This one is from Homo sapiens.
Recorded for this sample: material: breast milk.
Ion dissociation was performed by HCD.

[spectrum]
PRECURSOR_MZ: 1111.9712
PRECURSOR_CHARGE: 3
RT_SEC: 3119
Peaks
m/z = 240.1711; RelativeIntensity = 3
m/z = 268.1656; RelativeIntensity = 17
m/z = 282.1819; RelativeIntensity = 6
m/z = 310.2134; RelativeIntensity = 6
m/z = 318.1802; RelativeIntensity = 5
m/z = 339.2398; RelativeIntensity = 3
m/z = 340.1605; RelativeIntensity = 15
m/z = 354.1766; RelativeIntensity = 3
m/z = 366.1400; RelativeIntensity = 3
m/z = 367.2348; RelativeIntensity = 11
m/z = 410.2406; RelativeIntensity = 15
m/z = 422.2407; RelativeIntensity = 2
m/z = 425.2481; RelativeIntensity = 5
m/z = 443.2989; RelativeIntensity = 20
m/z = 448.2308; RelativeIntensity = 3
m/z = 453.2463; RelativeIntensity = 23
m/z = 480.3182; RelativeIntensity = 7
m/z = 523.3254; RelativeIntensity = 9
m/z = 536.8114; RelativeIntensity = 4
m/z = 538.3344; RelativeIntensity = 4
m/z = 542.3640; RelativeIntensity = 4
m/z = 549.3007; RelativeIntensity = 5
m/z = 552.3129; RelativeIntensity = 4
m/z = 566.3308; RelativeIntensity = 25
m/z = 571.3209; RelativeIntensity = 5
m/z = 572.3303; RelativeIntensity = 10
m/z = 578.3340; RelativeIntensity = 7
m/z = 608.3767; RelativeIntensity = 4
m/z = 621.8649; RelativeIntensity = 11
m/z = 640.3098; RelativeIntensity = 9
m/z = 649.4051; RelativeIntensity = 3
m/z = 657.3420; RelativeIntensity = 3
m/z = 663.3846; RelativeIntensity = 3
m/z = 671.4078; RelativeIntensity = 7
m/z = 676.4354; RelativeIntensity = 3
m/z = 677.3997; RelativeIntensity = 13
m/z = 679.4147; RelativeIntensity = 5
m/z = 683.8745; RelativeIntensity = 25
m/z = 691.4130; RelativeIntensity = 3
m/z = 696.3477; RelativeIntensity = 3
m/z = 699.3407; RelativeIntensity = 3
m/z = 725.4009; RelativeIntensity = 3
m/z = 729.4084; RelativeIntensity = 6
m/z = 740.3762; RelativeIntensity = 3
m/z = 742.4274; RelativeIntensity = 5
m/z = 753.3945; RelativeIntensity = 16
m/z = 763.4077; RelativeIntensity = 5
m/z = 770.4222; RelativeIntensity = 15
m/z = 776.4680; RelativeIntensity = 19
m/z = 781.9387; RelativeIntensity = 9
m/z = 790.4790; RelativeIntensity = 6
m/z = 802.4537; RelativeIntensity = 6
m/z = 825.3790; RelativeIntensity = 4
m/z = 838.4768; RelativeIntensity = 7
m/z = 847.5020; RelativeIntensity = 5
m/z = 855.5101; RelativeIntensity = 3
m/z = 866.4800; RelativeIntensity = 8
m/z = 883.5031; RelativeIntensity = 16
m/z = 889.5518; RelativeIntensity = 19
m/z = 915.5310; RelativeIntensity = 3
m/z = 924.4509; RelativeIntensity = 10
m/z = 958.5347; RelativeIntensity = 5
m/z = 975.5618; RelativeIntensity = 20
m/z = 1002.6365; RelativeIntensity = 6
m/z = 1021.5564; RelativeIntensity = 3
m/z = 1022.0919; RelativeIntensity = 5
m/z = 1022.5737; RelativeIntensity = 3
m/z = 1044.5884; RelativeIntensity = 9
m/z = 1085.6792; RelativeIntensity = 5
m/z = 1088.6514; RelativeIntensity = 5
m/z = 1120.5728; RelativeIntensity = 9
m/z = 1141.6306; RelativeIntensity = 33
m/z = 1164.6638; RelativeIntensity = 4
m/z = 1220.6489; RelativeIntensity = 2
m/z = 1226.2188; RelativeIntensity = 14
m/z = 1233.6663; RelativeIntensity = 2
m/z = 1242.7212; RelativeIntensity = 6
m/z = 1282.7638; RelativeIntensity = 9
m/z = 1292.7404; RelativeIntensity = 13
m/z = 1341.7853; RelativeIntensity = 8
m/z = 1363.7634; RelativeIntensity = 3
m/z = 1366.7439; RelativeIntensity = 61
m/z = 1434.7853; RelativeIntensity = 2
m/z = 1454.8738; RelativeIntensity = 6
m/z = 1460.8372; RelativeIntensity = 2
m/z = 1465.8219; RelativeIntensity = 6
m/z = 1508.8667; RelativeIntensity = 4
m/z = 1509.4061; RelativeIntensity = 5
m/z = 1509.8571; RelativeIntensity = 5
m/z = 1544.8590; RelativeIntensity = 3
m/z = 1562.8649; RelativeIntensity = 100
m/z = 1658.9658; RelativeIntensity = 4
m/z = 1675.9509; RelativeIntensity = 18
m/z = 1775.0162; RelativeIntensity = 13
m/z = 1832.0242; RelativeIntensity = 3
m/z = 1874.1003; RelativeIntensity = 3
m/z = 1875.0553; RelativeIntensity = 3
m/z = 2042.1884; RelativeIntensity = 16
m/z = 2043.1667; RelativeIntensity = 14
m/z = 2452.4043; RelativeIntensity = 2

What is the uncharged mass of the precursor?
First m/z − 1.00728, then × 3: 3332.892 Da.

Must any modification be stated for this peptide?
No modifications to list.

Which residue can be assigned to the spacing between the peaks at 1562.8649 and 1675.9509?
The interval measures 113.0860 and matches leucine or isoleucine (L/I), residue mass 113.0841.

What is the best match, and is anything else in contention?
GFLPQNILPLAQPAVVLPVPQPEIMEVPKAK 0.99

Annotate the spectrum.
1562.8649 -> y14 | 1366.7439 -> y12 | 1141.6306 -> y10 | 566.3308 -> internal-PQNIL | 683.8745 -> y12(2+) | 453.2463 -> internal-LPQN | 443.2989 -> y4 | 1675.9509 -> y15 | 268.1656 -> internal-PAV | 753.3945 -> b7-NH3 | 883.5031 -> b8 | 2042.1884 -> y19 | 410.2406 -> internal-PLAQ | 770.4222 -> b7 | 340.1605 -> internal-PQN | 1226.2188 -> y23(2+) | 1775.0162 -> y16 | 1292.7404 -> b12 | 367.2348 -> internal-PAVV | 1044.5884 -> y9 | 640.3098 -> b6-NH3 | 1282.7638 -> y24(2+) | 781.9387 -> y14(2+) | 866.4800 -> b8-NH3 | 838.4768 -> y15(2+) | 480.3182 -> internal-PAVVL | 671.4078 -> y6 | 578.3340 -> internal-PLAQPA | 310.2134 -> internal-VLP | 1465.8219 -> y13 | 282.1819 -> internal-PLA | 802.4537 -> y7 | 742.4274 -> a7 | 571.3209 -> y10(2+) | 318.1802 -> b3 | 1164.6638 -> b11 | 542.3640 -> y5 | 1658.9658 -> b16 | 1508.8667 -> y28(2+) | 699.3407 -> internal-PEIMEV | 657.3420 -> b6 | 663.3846 -> internal-PQNILP | 855.5101 -> a8 | 1874.1003 -> y17 | 915.5310 -> y8 | 1544.8590 -> y14-H2O | 422.2407 -> internal-PVPQ | 1460.8372 -> b14

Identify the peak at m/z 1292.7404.
The ion b12 accounts for m/z 1292.7404: the first 12 residues (GFLPQNILPLAQ), charge 1+.

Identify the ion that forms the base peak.
It is y14 at m/z 1562.8649: the last 14 residues (PVPQPEIMEVPKAK), charge 1+.